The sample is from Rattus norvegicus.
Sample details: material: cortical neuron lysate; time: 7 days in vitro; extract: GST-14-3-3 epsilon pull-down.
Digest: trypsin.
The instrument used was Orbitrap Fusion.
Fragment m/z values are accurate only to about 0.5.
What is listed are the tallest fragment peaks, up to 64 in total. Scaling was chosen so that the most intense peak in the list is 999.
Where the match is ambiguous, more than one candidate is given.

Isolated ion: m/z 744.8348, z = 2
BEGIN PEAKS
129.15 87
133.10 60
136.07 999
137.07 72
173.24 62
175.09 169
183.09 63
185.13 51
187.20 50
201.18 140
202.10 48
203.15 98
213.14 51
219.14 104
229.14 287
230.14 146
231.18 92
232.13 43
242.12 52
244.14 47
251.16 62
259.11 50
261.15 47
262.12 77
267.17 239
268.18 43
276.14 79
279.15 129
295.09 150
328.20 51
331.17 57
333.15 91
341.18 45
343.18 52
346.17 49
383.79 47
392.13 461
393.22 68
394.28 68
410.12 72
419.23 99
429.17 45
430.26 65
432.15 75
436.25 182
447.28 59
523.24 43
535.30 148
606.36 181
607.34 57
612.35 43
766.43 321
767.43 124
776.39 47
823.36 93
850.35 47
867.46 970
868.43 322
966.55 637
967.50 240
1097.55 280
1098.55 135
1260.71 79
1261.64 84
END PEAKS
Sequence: LDYMVTC(cam)AVC(cam)TR, probability 0.99
Modifications: carbamidomethylation on C7 and carbamidomethylation on C10; Calculated monoisotopic mass: 1487.6571 Da; Precursor error: -1.4 ppm; Intensity explained: 68%
Fragment assignments:
| m/z | ion |
|---|---|
| 136.07 | imm Y |
| 175.09 | y1 |
| 201.18 | a2 |
| 229.14 | b2 |
| 259.11 | y2-NH3 |
| 276.14 | y2 |
| 383.79 | y6²⁺ |
| 392.13 | b3 |
| 393.22 | b3+i |
| 419.23 | y3-NH3 |
| 436.25 | y3 |
| 523.24 | b4 |
| 535.30 | y4 |
| 606.36 | y5 |
| 607.34 | y5+i |
| 766.43 | y6 |
| 767.43 | y6+i |
| 850.35 | y7-NH3 |
| 867.46 | y7 |
| 868.43 | y7+i |
| 966.55 | y8 |
| 967.50 | y8+i |
| 1097.55 | y9 |
| 1098.55 | y9+i |
| 1260.71 | y10 |